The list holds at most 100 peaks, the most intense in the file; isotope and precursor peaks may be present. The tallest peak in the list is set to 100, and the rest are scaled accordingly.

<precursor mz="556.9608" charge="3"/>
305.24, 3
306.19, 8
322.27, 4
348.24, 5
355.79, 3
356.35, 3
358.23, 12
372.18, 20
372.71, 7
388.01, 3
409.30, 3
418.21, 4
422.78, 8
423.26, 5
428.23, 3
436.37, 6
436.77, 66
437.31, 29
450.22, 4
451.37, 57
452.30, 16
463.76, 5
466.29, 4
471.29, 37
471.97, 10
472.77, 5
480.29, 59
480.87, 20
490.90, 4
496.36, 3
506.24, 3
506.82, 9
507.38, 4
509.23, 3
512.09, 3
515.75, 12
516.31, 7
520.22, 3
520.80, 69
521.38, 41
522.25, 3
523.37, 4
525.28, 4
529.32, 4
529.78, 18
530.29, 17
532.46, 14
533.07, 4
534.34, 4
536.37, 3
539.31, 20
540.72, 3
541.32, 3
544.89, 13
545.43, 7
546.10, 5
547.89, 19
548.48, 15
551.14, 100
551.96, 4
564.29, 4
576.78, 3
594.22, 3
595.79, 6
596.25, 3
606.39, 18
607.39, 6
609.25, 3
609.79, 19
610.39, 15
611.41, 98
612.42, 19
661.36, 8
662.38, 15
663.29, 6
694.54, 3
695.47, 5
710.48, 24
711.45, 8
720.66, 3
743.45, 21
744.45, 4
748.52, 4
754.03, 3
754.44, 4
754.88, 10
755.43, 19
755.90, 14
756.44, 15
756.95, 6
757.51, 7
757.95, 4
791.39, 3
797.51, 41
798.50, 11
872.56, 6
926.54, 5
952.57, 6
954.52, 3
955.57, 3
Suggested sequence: [+304.2071]-WDHESVC[+57.0215]K[+304.2071]
Est. probability: 99%
Elemental formula: C61[13C]14H115N15[15N]4O21S
Theoretical neutral mass: 1667.8587 Da
Error: +1.1 ppm
Cleavages seen: 6 of 7
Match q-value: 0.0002
Protein: Luc7-like protein 3 (LUC7L3, O95232)
Ion assignments: 451.37 = y1 | 611.41 = y2 | 306.19 = y2++ | 710.48 = y3 | 797.51 = y4 | 926.54 = y5 | 532.46 = y6++ | 606.39 = b2 | 743.45 = b3 | 372.18 = b3++ | 872.56 = b4 | 436.77 = b4++ | 480.29 = b5++ | 529.78 = b6++ | 609.79 = b7++ | 471.29 = b5-H2O++ | 520.80 = b6-H2O++ | 551.14 = precursor-H2O+++ | 452.30 = y1 iso1 | 607.39 = b2 iso1 | 612.42 = y2 iso1 | 711.45 = y3 iso1 | 744.45 = b3 iso1 | 798.50 = y4 iso1

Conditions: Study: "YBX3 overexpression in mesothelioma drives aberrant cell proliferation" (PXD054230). Derived from Homo sapiens. Conditions of this sample: material: cultured cells; extract: OOPS interface (RNA-bound proteins); mixed conditions: mesothelioma patient-derived cell lines 7T, 8T, 13T and healthy primary control cells. Cleavage enzyme: trypsin. Tandem mass spectra were obtained on Orbitrap Fusion Lumos by means of CID fragmentation. Fragments were measured at unit resolution, so match them within 0.5 m/z.